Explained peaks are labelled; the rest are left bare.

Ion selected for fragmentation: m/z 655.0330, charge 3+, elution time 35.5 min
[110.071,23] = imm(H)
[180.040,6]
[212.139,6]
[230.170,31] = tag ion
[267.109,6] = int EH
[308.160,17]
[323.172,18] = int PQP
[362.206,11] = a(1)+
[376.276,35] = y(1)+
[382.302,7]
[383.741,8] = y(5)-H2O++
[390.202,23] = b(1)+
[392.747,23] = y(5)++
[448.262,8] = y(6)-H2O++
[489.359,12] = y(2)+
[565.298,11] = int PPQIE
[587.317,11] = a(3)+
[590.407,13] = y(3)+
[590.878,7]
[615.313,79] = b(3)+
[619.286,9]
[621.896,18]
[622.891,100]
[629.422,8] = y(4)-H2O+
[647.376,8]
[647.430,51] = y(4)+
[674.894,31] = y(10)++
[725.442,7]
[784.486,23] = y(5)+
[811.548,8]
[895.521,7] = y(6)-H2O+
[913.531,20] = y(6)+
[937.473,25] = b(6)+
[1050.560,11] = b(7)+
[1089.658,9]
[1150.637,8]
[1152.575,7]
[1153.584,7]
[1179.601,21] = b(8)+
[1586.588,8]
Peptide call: (+229.16)-C(+57.02)PQPPQIEHGTIK(+229.16)
Confidence: 99%
Theoretical neutral mass: 1962.0763 Da
Error: +0.5 ppm
Explained intensity: 69%
Bonds covered: 9 of 12
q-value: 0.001
Protein match: Sushi domain-containing protein (CFH, A0ABI7ZF47)
Position in protein: 869-881
Protein's organism: Felis catus

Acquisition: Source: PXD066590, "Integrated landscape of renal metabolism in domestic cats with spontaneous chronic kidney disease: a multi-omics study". The sample was prepared from Felis catus. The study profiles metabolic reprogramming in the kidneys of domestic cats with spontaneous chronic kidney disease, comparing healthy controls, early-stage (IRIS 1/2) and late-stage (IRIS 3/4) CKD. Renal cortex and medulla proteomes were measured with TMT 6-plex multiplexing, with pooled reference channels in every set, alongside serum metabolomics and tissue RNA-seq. Experimental condition: material: kidney medulla. Cleaved with trypsin. Run on Orbitrap Fusion Lumos.